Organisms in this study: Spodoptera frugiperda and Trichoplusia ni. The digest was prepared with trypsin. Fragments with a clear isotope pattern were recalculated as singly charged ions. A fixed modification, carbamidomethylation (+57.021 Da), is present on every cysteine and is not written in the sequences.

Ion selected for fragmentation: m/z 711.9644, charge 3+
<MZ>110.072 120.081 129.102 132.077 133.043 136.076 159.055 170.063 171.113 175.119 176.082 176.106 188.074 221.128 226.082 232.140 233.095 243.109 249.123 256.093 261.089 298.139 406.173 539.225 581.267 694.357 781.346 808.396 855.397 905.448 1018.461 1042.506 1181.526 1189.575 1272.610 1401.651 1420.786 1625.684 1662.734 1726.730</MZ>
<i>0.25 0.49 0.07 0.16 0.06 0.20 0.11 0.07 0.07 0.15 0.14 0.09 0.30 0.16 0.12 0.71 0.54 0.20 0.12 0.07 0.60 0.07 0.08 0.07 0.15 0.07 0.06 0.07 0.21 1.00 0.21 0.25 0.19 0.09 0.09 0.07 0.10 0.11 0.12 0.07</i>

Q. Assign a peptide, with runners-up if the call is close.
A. {"MEFTCEM[+15.9949]FHPNIYADGR": "high, 99%"}

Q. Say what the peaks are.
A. immonium H (110.072), immonium F (120.081), immonium C(cam) (133.043), immonium Y (136.076), y1 (175.119), int. FT-CO (221.128), y2 (232.140), a2 (233.095), int. FT (249.123), b2 (261.089), y5 (581.267), y6 (694.357), y7 (808.396), y8 (905.448), y9 (1042.506), y10 (1189.575), y11-CH4SO (1272.610), y12-CH4SO (1401.651), y13 (1625.684), y14-CH4SO (1662.734), y14 (1726.730)

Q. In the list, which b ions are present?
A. b2.